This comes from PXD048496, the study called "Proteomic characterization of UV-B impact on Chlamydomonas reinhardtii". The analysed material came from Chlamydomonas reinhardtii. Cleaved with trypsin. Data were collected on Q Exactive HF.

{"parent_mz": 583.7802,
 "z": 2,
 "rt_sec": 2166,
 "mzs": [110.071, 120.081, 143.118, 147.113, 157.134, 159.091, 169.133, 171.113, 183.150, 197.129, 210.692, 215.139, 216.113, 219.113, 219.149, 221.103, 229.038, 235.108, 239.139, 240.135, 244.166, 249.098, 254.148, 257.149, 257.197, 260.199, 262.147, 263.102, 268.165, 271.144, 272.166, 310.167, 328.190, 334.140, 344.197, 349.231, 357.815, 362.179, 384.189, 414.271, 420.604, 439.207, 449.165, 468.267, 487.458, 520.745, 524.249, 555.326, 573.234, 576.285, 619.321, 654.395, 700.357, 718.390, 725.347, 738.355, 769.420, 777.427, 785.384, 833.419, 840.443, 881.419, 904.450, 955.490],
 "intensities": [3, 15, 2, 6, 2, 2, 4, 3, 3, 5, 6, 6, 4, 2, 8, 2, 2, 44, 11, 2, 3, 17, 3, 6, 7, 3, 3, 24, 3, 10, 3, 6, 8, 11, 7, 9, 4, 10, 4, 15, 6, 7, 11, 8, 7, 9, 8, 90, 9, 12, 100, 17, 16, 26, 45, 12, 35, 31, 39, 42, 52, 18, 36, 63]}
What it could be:
  DFADVPM(ox)LSR - 99%
PTMs: oxidation on M7
Elemental formula: C50H79N13O17S
Theoretical neutral mass: 1165.5438 Da
Matched intensity: 47%
Backbone bonds with an ion: 5 of 9
Order not fixed by the main ion series: D1-F2, P6-L8, S9-R10
Matched peaks:
120.081: immonium F
235.108: a2
262.147: y2
263.102: b2
310.167: y5^2
334.140: b3
449.165: b4
555.326: y5-CH4SO
619.321: y5
654.395: y6-CH4SO
718.390: y6
769.420: y7-CH4SO
833.419: y7
904.450: y8